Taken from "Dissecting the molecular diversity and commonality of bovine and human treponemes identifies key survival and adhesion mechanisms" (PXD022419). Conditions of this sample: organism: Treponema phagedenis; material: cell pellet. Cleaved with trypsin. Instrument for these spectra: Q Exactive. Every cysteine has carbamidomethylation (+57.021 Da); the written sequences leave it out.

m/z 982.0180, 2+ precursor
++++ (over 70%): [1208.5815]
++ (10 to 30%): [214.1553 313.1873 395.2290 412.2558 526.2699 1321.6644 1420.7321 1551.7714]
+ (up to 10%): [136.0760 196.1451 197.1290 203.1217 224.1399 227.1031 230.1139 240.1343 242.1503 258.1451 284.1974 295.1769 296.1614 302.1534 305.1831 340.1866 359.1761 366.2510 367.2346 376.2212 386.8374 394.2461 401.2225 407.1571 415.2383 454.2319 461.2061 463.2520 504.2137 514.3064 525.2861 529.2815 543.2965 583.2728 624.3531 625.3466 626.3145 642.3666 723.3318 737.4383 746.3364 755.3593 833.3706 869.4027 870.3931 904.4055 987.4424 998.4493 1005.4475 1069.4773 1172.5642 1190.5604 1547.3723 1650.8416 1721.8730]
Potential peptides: {"QIAVMVIPEINEYSATGK": "high"}
Molecular formula: C87H143N21O28S | Cleavages seen: 12 of 17 | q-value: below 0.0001 | Source protein: Uncharacterized protein (TPHV1_10104, A0A0B7GUT5)
Marked peaks: 136.08: immonium Y | 214.16: a2 | 224.14: b2-H2O | 227.10: internal-PE | 230.11: internal-ATG | 242.15: b2 | 284.20: internal-IAV | 295.18: b3-H2O | 296.16: b3-NH3 | 302.15: internal-AVM | 305.18: y3 | 313.19: b3 | 340.19: internal-IPE | 376.22: y4 | 394.25: b4-H2O | 395.23: b4-NH3 | 401.22: internal-AVMV | 407.16: internal-NEY | 412.26: b4 | 415.24: internal-IAVM | 454.23: internal-PEIN | 463.25: y5 | 525.29: b5-H2O | 526.27: b5-NH3 | 543.30: b5 | 583.27: internal-PEINE | 624.35: b6-H2O | 626.31: y6 | 642.37: b6 | 737.44: b7-H2O | 746.34: internal-PEINEY | 755.36: y7 | 869.40: y8 | 1190.56: y11-H2O | 1208.58: y11 | 1321.66: y12 | 1420.73: y13 | 1551.77: y14 | 1650.84: y15 | 1721.87: y16